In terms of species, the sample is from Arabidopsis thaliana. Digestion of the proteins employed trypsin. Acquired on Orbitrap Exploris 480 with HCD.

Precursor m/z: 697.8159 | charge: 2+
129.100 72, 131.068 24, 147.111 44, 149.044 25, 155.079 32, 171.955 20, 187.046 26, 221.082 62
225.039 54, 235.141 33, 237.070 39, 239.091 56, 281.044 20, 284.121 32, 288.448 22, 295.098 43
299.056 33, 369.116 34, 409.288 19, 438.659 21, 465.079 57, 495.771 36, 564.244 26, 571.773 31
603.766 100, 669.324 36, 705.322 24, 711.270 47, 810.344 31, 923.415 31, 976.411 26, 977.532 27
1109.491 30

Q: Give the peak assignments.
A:
603.77: y10++
129.10: y1-H2O
711.27: y5
147.11: y1
571.77: y10-CH4SO++
923.42: y7
810.34: y6
1109.49: y9
564.24: y4

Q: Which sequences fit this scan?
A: STPGELVM[Oxidation]C[Carbamidomethyl]QEK (prob. 0.99)

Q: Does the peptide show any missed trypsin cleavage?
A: Missed cleavages: none.